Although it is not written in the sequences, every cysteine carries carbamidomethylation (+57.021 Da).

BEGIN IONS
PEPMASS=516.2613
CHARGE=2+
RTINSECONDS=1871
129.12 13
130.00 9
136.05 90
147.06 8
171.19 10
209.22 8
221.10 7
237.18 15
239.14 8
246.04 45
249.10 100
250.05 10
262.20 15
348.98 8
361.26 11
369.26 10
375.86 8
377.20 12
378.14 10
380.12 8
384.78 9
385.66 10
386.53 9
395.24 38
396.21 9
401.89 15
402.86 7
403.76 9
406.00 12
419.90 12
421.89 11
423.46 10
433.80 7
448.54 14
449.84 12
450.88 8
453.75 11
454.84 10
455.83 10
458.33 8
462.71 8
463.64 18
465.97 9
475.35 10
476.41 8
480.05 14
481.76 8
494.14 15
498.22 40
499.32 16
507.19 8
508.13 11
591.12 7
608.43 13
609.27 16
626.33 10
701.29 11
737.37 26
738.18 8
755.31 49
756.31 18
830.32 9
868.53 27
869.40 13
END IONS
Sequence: YIEQHVDK
Match confidence: 99%
Mods: none
Mass error: -0.3 ppm
Matched intensity: 39%
Protein's organism: Solanum lycopersicum
Neutral mass: 1030.508 Da
Ions assigned: 129.12 -> y(1)-H2O | 147.06 -> y(1) | 249.10 -> a(2) | 262.20 -> y(2) | 361.26 -> y(3) | 406.00 -> b(3) | 498.22 -> y(4) | 499.32 -> y(4) isotope | 507.19 -> prec-H2O 2+ | 609.27 -> y(5)-NH3 | 626.33 -> y(5) | 737.37 -> y(6)-H2O | 738.18 -> y(6)-H2O isotope | 755.31 -> y(6) | 756.31 -> y(6) isotope | 868.53 -> y(7) | 869.40 -> y(7) isotope

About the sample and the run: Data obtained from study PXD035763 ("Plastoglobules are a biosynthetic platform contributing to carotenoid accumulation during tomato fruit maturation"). Sampled organism(s): Solanum lycopersicum. Recorded for this sample: strain: Micro-Tom; material: fruit plastoglobules. Digestion was done with trypsin. Spectra from Orbitrap Exploris 480. MS2 resolution: low (0.5 m/z tolerance).